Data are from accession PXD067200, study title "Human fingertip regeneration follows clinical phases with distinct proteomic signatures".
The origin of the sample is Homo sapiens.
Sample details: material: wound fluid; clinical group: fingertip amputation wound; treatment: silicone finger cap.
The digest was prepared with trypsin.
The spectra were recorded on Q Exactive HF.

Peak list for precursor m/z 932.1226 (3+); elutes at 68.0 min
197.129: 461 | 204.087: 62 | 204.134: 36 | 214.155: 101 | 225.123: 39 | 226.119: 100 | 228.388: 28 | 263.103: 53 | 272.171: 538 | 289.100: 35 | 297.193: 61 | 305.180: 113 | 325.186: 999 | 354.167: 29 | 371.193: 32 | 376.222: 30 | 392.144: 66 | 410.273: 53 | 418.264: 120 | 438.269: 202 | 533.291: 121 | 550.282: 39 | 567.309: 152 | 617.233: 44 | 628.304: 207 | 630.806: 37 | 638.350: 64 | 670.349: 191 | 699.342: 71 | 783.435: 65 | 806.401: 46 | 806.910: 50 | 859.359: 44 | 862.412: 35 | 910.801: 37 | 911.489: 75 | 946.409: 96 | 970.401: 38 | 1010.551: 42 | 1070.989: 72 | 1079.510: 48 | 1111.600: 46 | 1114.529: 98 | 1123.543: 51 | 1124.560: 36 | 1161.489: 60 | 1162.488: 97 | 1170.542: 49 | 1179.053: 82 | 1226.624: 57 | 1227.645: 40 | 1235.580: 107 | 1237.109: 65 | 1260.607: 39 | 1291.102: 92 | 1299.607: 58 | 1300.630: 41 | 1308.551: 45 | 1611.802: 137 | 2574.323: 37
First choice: [Delta:H(2)C(2)]-VAQLEAQC[Carbamidomethyl]QEPC[Carbamidomethyl]KDTVQIHDITGK
Match probability: 90%
Could also be: none
PTMs: an acetaldehyde adduct on the N-terminus, carbamidomethylation on C8 and carbamidomethylation on C12; Theoretical neutral mass: 2793.3426 Da; Backbone bonds with an ion: 16 of 23; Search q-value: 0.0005; Source protein: Fibrinogen gamma chain (FGG, P02679); Precursor neutral mass: 2793.346 Da; Stretches of unproven order: V1-A2, Q7-E10, P11-K13, G23-K24
Matched peaks: {"204.134": "y2 +GK", "305.180": "y3 +T", "418.264": "y4 +I", "533.291": "y5 +D", "670.349": "y6 +H", "783.435": "y7 +I", "911.489": "y8 +Q", "1010.551": "y9 +V", "1111.600": "y10 +T", "1226.624": "y11 +D", "1611.802": "y14 +PC[Carbamidomethyl]K", "806.401": "y14^2", "1114.529": "y19^2", "1179.053": "y20^2 +E", "1235.580": "y21^2 +L", "1299.607": "y22^2 +Q", "197.129": "b2 +[Delta:H(2)C(2)]-VA", "325.186": "b3 +Q", "438.269": "b4 +L", "567.309": "b5 +E", "638.350": "b6 +A", "862.412": "y15-17^2", "1170.542": "y20-17^2", "1291.102": "y22-17^2", "550.282": "b5-17", "297.193": "a3", "410.273": "a4", "371.193": "internal-QLE"}